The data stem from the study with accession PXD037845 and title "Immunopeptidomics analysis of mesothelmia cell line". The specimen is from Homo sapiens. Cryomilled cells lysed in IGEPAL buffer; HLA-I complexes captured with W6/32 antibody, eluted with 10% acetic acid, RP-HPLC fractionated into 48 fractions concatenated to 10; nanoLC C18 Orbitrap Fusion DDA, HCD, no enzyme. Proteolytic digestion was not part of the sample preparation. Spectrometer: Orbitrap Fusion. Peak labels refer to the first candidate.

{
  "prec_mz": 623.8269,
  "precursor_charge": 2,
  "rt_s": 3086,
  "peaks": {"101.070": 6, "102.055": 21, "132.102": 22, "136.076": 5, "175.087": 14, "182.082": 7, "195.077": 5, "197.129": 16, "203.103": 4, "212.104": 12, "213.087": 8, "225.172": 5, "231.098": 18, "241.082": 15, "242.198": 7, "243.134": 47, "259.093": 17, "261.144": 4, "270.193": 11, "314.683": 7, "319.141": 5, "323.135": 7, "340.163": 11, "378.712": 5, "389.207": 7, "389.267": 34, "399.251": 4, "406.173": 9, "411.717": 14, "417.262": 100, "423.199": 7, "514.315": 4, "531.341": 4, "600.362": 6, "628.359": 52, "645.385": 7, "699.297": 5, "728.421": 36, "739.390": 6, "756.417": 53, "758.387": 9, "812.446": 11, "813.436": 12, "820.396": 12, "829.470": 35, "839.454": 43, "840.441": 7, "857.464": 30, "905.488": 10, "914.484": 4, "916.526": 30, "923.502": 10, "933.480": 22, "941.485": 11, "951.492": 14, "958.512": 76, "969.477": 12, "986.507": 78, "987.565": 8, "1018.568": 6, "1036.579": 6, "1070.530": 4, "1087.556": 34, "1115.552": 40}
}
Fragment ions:
  132.10 y1 +L
  261.14 y2 +E
  270.19 b2 +RI
  417.26 b3 +F
  514.32 b4 +P
  628.36 b5 +N
  314.68 b5^2+
  756.42 b6 +Q
  378.71 b6^2+
  857.46 b7 +T
  986.51 b8 +E
  1115.55 b9 +E
  243.13 y2-18
  399.25 b3-18
  739.39 b6-17
  839.45 b7-18
  840.44 b7-17
  969.48 b8-17
  242.20 a2
  389.27 a3
  600.36 a5
  728.42 a6
  829.47 a7
  958.51 a8
  1087.56 a9
  203.10 int TE-28
  212.10 int PN
  213.09 int TE-18
  231.10 int TE
  241.08 int EE-18
  259.09 int EE
  340.16 int PNQ
  699.30 int PNQTEE
  101.07 Imm-Q
  102.06 Imm-E
Hits:
1. RIFPNQTEEL 99%
Molecular formula: C55H87N15O18 | Precursor error: +3.1 ppm | Intensity explained: 75% | Bond coverage: 8 of 9 | Protein match: Male-enhanced antigen 1 (MEA1, Q16626) | Observed mass: 1245.639 Da | Residues whose order the peaks leave open: R1-I2